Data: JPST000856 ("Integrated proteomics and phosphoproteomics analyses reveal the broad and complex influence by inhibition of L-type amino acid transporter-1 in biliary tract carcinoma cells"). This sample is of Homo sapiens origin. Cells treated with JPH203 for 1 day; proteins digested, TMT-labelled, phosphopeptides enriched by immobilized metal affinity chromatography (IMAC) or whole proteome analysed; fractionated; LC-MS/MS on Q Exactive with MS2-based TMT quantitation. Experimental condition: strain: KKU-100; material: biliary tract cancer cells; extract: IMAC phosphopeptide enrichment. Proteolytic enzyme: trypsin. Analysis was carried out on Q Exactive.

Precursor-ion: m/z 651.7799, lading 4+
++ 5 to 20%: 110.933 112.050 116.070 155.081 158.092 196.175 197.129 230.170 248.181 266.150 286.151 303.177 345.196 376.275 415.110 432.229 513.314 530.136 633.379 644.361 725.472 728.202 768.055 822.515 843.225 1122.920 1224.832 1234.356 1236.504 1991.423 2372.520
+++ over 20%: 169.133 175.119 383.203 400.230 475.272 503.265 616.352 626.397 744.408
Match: [TMT6plex]-DSALQDT[Phospho]DDS[Phospho]DDDPVLIPGAR
P(correct): 0.99
Close rivals: nothing close
Calculated mass: 2603.0880 Da
Explained intensity: 73%
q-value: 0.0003
Species: Homo sapiens
Observed mass: 2603.090 Da
Matched peaks:
- y4, 400.230
- b3, 503.265
- b4, 616.352
- y6, 626.397
- y4-NH3, 383.203
- y1, 175.119
- b5, 744.408
- a3, 475.272
- PV-CO internal, 169.133
- y1-NH3, 158.092
- b2, 432.229
- y5, 513.314
- tag ion, 230.170
- b1, 345.196
- y3, 303.177
- y7, 725.472
- y8, 822.515
- PV internal, 197.129
- PG internal, 155.081
- y3-NH3, 286.151